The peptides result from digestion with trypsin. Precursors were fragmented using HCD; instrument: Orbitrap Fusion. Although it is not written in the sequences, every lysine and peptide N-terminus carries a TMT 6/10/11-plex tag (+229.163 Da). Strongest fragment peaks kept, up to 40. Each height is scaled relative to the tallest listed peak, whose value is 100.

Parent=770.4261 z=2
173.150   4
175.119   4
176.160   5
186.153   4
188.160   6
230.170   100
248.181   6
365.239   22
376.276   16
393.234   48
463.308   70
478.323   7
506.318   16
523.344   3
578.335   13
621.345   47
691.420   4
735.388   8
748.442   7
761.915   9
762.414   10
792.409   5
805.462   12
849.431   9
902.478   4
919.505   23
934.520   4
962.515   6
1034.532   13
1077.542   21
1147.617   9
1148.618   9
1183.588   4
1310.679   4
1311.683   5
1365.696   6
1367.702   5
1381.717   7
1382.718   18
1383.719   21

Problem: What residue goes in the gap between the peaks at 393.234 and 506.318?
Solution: The spacing of 113.084 matches leucine or isoleucine (L/I), whose residue mass is 113.084.

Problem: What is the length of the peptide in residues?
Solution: 10 amino acid residues.

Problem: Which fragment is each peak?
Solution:
230.170,whole tag
365.239,a1
376.276,y1
393.234,b1
463.308,y2
478.323,a2
506.318,b2
578.335,y3
621.345,b3
691.420,y4
735.388,b4
748.442,y5
761.915,parent-NH3++
762.414,parent-NH3++ 13C
792.409,b5
805.462,y6
849.431,b6
902.478,y7-NH3
919.505,y7
934.520,a7
962.515,b7
1034.532,y8
1077.542,b8
1147.617,y9
1148.618,y9 13C

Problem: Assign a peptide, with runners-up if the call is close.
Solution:
  YIDNGGLDSK	99%